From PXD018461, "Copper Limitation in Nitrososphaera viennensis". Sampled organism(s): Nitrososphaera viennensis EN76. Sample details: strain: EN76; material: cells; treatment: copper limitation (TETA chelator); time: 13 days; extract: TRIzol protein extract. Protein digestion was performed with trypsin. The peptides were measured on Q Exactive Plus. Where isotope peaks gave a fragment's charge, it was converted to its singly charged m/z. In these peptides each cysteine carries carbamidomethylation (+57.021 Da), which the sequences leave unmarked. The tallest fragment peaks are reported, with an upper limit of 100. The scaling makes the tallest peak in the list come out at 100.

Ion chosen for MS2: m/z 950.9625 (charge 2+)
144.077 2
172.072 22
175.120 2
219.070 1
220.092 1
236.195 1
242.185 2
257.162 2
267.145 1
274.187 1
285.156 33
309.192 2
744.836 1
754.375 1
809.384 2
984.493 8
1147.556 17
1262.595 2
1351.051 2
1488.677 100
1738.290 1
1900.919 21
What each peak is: y1 (175.120); y2 (274.187); y8 (984.493); y9 (1147.556); y10 (1262.595); y12 (1488.677); y12++ (744.836); b2 (172.072); b3 (285.156); b7 (754.375); b3-H2O (267.145); a2 (144.077); a3 (257.162); precursor (1900.919); LK internal (242.185)
Putative peptide: NGLKPEDYPAHFEEVR
Probability: 99%
Other contenders: nothing close
Molecular formula: C85H125N23O27
Monoisotopic mass: 1899.9115 Da
Error: -0.6 ppm
Intensity explained: 95%
Cleavages seen: 8 of 15
From protein: Large ribosomal subunit protein uL18 (rpl18p, A0A060HR24)
Position in protein: 167-182
Residues the ladder does not order: N1-G2, P5-E6, P9-E14